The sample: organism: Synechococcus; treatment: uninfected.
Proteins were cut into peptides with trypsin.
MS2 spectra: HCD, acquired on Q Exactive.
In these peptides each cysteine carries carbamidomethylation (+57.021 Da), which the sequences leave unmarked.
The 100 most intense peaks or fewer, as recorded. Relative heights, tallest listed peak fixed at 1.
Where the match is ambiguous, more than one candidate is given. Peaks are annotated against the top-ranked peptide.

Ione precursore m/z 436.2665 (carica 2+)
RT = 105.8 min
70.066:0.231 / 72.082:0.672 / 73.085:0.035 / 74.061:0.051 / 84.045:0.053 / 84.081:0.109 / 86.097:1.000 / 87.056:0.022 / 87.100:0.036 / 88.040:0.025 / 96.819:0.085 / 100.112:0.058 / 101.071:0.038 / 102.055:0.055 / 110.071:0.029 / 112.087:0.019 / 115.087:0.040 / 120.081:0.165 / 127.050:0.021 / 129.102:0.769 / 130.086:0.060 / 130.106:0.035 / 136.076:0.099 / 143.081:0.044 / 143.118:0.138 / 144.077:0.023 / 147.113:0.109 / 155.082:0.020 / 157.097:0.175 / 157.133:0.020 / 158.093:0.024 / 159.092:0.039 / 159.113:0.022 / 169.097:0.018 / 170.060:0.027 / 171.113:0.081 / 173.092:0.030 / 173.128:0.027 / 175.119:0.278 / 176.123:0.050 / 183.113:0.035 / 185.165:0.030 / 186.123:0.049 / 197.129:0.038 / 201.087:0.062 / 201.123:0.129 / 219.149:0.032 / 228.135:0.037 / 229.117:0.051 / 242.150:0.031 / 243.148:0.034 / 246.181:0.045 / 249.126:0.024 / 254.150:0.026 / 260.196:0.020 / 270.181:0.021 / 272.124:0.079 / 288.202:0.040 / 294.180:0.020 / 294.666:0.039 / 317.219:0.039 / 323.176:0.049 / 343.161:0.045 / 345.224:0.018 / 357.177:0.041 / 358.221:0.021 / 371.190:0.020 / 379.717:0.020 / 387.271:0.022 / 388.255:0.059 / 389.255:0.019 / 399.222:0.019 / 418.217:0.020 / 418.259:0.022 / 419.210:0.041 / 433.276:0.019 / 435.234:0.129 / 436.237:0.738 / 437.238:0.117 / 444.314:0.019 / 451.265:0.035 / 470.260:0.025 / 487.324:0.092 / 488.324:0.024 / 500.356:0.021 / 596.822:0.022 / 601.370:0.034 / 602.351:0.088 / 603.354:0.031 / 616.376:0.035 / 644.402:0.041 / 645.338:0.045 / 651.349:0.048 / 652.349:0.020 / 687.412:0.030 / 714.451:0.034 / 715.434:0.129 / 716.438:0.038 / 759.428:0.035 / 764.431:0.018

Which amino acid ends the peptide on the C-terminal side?
The residue is lysine (K).

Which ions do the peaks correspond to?
147.113 y1 +K | 246.181 y2 +V | 317.219 y3 +A | 388.255 y4 +A | 487.324 y5 +V | 602.351 y6 +N[Deamidated] | 715.434 y7 +L | 358.221 y7^2 | 157.097 b2 +GV | 270.181 b3 +L | 130.086 y1-NH3 | 129.102 a2 | 115.087 internal-AA-CO | 143.081 internal-AA | 143.118 internal-VA-CO | 171.113 internal-VA | 201.123 internal-LN[Deamidated]-CO | 229.117 internal-LN[Deamidated] | 242.150 internal-VAA | 357.177 internal-N[Deamidated]VAA | 399.222 internal-LN[Deamidated]VA | 72.082 imm. V | 84.081 imm. K-NH3 | 86.097 imm. L/I | 73.085 imm. V iso1 | 87.100 imm. L/I iso1 | 130.106 a2 iso1 | 389.255 y4 iso1 | 488.324 y5 iso1 | 603.354 y6 iso1 | 716.438 y7 iso1

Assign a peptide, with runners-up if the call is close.
GVLN[Deamidated]VAAVK
How sure: 99%

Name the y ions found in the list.
y1, y2, y3, y4, y5, y6 and y7.

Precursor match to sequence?
By calculation the m/z is 436.2660, which means an error of +1.1 ppm.

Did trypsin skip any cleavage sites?
No missed cleavages.

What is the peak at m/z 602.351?
The m/z 602.351 peak is y6, meaning the last 6 residues (NVAAVK), charge 1+.